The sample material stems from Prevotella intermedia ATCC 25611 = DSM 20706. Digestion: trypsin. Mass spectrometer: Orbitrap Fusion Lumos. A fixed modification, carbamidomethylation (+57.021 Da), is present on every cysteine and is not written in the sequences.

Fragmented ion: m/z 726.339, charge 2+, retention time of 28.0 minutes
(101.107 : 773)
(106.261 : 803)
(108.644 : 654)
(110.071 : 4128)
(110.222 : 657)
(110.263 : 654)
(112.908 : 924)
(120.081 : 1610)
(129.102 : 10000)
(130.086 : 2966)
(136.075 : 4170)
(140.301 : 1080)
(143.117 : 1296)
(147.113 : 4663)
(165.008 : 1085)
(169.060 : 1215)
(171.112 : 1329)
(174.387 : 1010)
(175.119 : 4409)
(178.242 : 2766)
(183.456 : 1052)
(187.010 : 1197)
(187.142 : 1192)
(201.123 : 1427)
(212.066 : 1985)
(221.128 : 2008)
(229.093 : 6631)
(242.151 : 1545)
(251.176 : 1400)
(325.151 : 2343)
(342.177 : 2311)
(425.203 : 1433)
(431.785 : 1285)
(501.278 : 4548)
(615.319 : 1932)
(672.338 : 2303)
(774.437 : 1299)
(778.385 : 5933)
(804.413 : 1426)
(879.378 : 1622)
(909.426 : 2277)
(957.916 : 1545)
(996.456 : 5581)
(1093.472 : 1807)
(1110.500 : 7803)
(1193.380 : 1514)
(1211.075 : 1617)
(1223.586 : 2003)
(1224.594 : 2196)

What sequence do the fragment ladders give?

With a charge of 2+, the precursor at m/z 726.339 amounts to 1450.663 Da as a neutral molecule.

y ions, from the C-terminus, starting at water plus a proton (19.018):
y1 175.119: +156.101 = R
y(n) 501.278: +326.159 = residues left unassigned
y(n) 615.319: +114.041 = N
y(n) 778.385: +163.066 = Y
y(n) 909.426: +131.041 = M
y(n) 996.456: +87.030 = S
y(n) 1110.500: +114.044 = N
y(n) 1223.586: +113.086 = L/I
Last y -> MH+ (whole peptide): 228.08 = possibly M + P, or N + N

Starting from a proton (1.007), the b series reads from the N-terminus:
b2 229.093: +228.086 = possibly M + P, or N + N
b3 342.177: +113.084 = L/I

Reading, N- to C-terminus: <228.086>LNSMYN<326.159>R (unresolved stretches are given as masses). Any L could be I.

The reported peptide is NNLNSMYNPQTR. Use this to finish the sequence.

228.086: NN, 228.086 by calculation
326.159: PQT, 326.159 by calculation
Whole peptide: calculated 1450.662 Da, measured 1450.663.

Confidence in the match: 99%
Peaks accounted for:
175.119 y1
501.278 y4
615.319 y5
778.385 y6
909.426 y7
996.456 y8
1110.500 y9
1223.586 y10
229.093 b2
342.177 b3
1093.472 y9-NH3
212.066 b2-NH3
325.151 b3-NH3
136.075 imm(Y)
1224.594 y10 iso1